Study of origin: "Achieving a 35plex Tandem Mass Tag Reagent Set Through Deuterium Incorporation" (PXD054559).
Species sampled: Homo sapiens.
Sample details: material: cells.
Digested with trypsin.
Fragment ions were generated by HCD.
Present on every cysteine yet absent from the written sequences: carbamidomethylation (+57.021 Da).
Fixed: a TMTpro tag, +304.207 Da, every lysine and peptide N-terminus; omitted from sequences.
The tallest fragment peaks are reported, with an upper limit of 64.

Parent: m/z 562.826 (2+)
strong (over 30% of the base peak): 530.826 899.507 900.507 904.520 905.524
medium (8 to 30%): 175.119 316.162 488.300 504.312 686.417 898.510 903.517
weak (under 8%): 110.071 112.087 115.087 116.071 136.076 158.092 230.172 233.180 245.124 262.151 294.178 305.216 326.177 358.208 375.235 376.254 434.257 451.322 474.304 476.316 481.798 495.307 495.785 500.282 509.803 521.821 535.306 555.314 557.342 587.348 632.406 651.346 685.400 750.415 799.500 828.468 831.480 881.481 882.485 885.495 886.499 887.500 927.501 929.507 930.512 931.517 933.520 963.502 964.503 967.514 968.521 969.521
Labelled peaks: y1 +R = 175.119, y2 +S = 262.151, y3 +L = 375.235, y4 +V = 474.304, b1 +A = 376.254, b2 +Q = 504.312, b3 +M[Oxidation] = 651.346, b4 +V = 750.415, y1-NH3 = 158.092, y2-NH3 = 245.124, y3-NH3 = 358.208, y5-CH4SO = 557.342, y6-CH4SO = 685.400, b3-CH4SO = 587.348, b4-CH4SO = 686.417, b5-CH4SO = 799.500, a2 = 476.316, p-CH4SO 2+ = 530.826, Imm-R-NH3 = 112.087, intact tag = 305.216
Plausible peptides: {"AQM[Oxidation]VLSR": 0.90}
Chemical formula: C41[13C]7H86N12[15N]2O14S
Calculated monoisotopic mass: 1123.6344 Da
Backbone bonds with an ion: 6 of 6
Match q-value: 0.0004
Organism: Homo sapiens
Residues whose order the peaks leave open: none